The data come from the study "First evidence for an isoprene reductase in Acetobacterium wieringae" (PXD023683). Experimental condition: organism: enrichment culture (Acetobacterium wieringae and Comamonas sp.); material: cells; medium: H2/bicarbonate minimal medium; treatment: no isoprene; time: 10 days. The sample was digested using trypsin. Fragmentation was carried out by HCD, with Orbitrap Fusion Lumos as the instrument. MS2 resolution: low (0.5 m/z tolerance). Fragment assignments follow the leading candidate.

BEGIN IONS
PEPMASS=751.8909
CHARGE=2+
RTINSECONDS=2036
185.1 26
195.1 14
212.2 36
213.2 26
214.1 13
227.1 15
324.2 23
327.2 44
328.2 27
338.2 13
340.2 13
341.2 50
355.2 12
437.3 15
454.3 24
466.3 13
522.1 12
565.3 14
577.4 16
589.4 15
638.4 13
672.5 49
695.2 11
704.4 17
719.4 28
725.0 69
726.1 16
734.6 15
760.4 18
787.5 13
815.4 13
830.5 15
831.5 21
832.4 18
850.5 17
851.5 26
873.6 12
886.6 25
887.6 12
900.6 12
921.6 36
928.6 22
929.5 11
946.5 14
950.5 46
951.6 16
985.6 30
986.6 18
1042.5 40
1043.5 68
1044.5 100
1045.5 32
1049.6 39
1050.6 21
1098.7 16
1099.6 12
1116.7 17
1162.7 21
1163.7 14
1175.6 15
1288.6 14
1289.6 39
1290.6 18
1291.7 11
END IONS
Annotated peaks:
m/z 589.4: y5
m/z 704.4: y6
m/z 851.5: y7
m/z 950.5: y8
m/z 1049.6: y9
m/z 1162.7: y10
m/z 212.2: b2
m/z 341.2: b3
m/z 454.3: b4
m/z 195.1: b2-17
m/z 324.2: b3-17
m/z 437.3: b4-17
m/z 951.6: y8 M+1
m/z 1050.6: y9 M+1
m/z 1163.7: y10 M+1
Putative peptide: NPEIVVM[+15.9949]DTDIIK (prob. 99%)
Mods: oxidation on M7
Chemical formula: C65H111N15O23S
Precursor mass error: -1.7 ppm
Matched intensity: 25%
Backbone bonds with an ion: 7 of 12
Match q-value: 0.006